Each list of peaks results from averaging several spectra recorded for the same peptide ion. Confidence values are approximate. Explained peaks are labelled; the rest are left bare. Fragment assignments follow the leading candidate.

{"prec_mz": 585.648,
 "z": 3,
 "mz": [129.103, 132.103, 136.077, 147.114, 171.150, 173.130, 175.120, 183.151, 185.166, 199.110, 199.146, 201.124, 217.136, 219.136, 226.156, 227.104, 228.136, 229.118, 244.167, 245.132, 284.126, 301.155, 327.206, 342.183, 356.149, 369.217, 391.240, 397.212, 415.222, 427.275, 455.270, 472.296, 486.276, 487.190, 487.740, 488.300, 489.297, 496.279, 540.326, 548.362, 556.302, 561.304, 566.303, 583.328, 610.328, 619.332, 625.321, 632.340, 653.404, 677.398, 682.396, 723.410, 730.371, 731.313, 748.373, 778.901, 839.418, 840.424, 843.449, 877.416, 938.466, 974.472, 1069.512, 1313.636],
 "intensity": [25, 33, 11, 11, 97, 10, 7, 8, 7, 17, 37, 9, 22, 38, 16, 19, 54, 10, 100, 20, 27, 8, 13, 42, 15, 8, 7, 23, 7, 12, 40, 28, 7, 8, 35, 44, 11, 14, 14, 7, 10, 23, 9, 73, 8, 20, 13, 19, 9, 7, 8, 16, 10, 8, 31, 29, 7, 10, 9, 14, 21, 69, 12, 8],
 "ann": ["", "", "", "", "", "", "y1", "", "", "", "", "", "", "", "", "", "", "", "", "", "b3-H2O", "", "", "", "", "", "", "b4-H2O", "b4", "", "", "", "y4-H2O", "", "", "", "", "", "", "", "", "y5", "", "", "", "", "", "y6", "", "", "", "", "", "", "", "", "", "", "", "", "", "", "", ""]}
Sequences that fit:
#1 T[Oxidation]SPLPAGAIDALAGELSR - 90%
Elemental formula: C75H127N21O27 | Bonds covered: 4 of 17 | Taxon: Escherichia coli | Order not shown by the fragments: T1-L4, P5-L12, G14-S17

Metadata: Sample source (organism): Escherichia coli. Method used for fragmentation: HCD.